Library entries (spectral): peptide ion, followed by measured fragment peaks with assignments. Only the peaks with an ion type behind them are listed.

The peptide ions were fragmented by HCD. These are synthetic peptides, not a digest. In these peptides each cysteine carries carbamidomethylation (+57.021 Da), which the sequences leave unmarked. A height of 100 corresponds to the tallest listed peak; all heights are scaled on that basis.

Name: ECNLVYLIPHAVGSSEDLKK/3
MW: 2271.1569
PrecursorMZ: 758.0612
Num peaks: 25
129.103 11 y1-H2O
147.112 5 y1
272.071 7 b2-H2O
277.154 6 YL internal
290.081 12 b2
376.223 6 LVY internal
386.113 31 b3-H2O
404.123 9 b3
499.198 28 b4-H2O
517.209 9 b4
585.813 8 y11++
598.264 16 b5-H2O
616.277 8 b5
634.336 59 y12++
690.878 25 y13++
747.423 20 y14++
752.378 12 prec-NH3+++
828.953 100 y15++
863.449 8 y8
878.486 55 y16++
935.031 9 y17++
935.534 12 y17++ M+1
992.051 23 y18++
1033.554 5 y10
1267.664 23 y12
How sure: confident

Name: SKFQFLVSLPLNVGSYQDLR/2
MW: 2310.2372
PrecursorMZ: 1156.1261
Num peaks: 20
120.081 5 imm F
175.119 6 y1
216.134 7 b2
276.133 8 FQ internal
288.203 19 y2
363.202 5 b3
423.199 5 FQF internal
491.264 5 b4
638.331 8 b5
751.408 7 b6
838.409 15 y7
850.483 13 b7
937.490 9 y8
1050.590 9 b9
1261.653 100 y11
1374.732 12 y12
1461.771 60 y13
1560.850 27 y14
1673.926 15 y15
1820.981 7 y16
How sure: confident

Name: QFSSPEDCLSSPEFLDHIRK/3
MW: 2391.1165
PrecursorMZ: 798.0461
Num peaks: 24
129.102 7 y1-H2O
227.102 7 PE internal
248.139 25 a2
276.135 13 b2
277.183 13 y4++
342.129 6 PED internal
432.188 7 b4-H2O
553.355 9 y4
577.818 16 y9++
621.335 7 y10++
664.852 11 y11++
668.380 6 y5
677.330 11 y17+++
721.391 7 y12++
792.045 100 prec-H2O+++
801.406 13 y13++
858.924 17 y14++
923.441 8 y15++
962.972 10 y16-H2O++
971.972 77 y16++
1015.486 17 y17++
1058.999 37 y18++
1132.540 6 y19++
1154.626 14 y9
How sure: confident